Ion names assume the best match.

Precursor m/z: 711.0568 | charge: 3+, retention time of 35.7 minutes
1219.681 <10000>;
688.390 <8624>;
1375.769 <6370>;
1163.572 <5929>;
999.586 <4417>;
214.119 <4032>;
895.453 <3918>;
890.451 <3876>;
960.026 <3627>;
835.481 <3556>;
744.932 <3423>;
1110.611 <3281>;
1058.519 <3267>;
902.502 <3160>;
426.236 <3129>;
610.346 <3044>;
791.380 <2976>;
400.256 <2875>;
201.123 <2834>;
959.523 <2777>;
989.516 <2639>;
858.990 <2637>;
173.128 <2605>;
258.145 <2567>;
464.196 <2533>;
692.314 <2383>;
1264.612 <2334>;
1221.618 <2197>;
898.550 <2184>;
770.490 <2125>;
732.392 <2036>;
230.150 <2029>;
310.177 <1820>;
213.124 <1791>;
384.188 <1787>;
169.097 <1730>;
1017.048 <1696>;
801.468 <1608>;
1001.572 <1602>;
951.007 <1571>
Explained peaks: 400.256 y4+, 770.490 y7+, 898.550 y8+, 999.586 y9+, 1219.681 y11+, 610.346 y11++, 1375.769 y13+, 688.390 y13++, 744.932 y14++, 801.468 y15++, 858.990 y16++, 902.502 y17++, 959.523 y18++, 214.119 b2+, 951.007 y18-NH3++, 895.453 b9-NH3+, 960.026 y18++ isotope
Rank 1: VNNSS[Formyl]LIGVGYTQTLRPGVK
Match probability: 85%
Other possibilities: VNNS[Formyl]SLIGVGYTQTLRPGVK, 5%
Formula: C93H155N27O30 | Bond coverage: 11 of 19 | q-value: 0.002 | Protein: Non-selective voltage-gated ion channel VDAC2 (VDAC2, P45880) | Position in protein: 248-267 | Organism: Homo sapiens

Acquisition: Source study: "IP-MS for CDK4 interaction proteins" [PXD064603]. The biological material was derived from Homo sapiens. Sample details: strain: HEK-293T; material: cells; genotype: Flag-CDK4 overexpression; treatment: anti-Flag immunoprecipitation; time: 48 h after transfection; extract: Flag M2-agarose pull-down, SDS-PAGE. The protease here was trypsin. How were the spectra acquired? On Orbitrap Fusion Lumos, using HCD.